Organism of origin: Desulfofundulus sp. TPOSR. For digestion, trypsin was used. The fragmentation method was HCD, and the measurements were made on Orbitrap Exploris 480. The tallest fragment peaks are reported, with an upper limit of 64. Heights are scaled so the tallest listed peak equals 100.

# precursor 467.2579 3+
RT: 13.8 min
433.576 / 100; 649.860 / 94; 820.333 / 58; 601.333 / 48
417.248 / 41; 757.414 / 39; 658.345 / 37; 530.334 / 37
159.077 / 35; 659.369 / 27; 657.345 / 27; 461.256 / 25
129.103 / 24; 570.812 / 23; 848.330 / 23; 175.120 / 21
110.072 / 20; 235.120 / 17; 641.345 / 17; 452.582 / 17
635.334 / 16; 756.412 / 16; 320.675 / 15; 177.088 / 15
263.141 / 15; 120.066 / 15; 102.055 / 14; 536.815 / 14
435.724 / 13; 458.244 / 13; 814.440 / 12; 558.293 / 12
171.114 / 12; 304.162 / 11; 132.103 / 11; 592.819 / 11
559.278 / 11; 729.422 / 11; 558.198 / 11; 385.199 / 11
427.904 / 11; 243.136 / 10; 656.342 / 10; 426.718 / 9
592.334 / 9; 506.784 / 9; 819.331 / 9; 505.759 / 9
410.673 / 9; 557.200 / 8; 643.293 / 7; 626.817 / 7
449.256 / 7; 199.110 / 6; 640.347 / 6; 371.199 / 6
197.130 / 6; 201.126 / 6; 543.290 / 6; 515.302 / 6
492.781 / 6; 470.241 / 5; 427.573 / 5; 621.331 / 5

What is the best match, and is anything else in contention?
TPEREKEILER
Estimated confidence: confident, 99%
Other possibilities: -

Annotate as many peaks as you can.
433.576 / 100 [y10^3]; 649.860 / 94 [y10^2]; 820.333 / 58 [?]; 601.333 / 48 [y9^2]
417.248 / 41 [y3]; 757.414 / 39 [?]; 658.345 / 37 [?]; 530.334 / 37 [y4]
159.077 / 35 [?]; 659.369 / 27 [y5]; 657.345 / 27 [?]; 461.256 / 25 [p-18^3]
129.103 / 24 [?]; 570.812 / 23 [?]; 848.330 / 23 [?]; 175.120 / 21 [y1]
110.072 / 20 [?]; 235.120 / 17 [?]; 641.345 / 17 [y10-17^2]; 452.582 / 17 [?]
635.334 / 16 [?]; 756.412 / 16 [?]; 320.675 / 15 [?]; 177.088 / 15 [?]
263.141 / 15 [?]; 120.066 / 15 [?]; 102.055 / 14 [immonium E]; 536.815 / 14 [y8^2]
435.724 / 13 [b7^2]; 458.244 / 13 [?]; 814.440 / 12 [?]; 558.293 / 12 [?]
171.114 / 12 [a2]; 304.162 / 11 [y2]; 132.103 / 11 [?]; 592.819 / 11 [y9-17^2]
559.278 / 11 [?]; 729.422 / 11 [?]; 558.198 / 11 [?]; 385.199 / 11 [?]
427.904 / 11 [?]; 243.136 / 10 [?]; 656.342 / 10 [?]; 426.718 / 9 [b7-18^2]
592.334 / 9 [y9-18^2]; 506.784 / 9 [?]; 819.331 / 9 [?]; 505.759 / 9 [?]
410.673 / 9 [?]; 557.200 / 8 [?]; 643.293 / 7 [?]; 626.817 / 7 [?]
449.256 / 7 [?]; 199.110 / 6 [b2]; 640.347 / 6 [int PEREK]; 371.199 / 6 [b6^2]
197.130 / 6 [?]; 201.126 / 6 [?]; 543.290 / 6 [int EREK]; 515.302 / 6 [?]
492.781 / 6 [?]; 470.241 / 5 [?]; 427.573 / 5 [?]; 621.331 / 5 [?]